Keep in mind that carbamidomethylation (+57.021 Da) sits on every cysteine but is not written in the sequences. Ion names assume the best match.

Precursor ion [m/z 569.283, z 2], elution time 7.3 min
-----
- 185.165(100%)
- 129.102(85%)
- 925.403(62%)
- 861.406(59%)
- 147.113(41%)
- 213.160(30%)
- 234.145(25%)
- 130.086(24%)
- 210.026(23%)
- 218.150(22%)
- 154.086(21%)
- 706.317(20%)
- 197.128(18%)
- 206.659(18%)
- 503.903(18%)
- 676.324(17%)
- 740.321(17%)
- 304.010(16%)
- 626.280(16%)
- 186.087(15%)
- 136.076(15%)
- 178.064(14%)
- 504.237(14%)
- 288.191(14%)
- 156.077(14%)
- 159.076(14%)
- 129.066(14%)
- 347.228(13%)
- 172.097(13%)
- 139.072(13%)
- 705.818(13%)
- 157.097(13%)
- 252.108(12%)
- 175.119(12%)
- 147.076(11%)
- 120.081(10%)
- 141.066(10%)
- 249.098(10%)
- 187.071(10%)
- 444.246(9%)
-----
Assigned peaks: y1 +K (147.113), y6 (626.280), y7 +N (740.321), y9 +GQ (925.403), b2 +IV (213.160), y1-H2O (129.102), y1-NH3 (130.086), y7-CH4SO (676.324), y9-CH4SO (861.406), a2 (185.165)
Candidate sequences:
  IVGQNSGTSM(+15.99)K (high)
Matched intensity: 50%
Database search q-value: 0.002
From protein: Threonine synthase-like 1 (THNSL1, Q8IYQ7)
Residues: 173-183
Protein's organism: Homo sapiens
Precursor neutral mass: 1136.551 Da
Order not fixed by the main ion series: I1-V2, G3-Q4, S6-M10

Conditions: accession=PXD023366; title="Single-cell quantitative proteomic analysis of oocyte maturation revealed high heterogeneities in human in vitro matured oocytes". Species of origin: Homo sapiens. Recorded for this sample: material: oocyte (single cell); time: metaphase II; treatment: in vivo maturation. Proteolytic enzyme: trypsin. For these measurements the instrument was Q Exactive HF and fragmentation was done by HCD.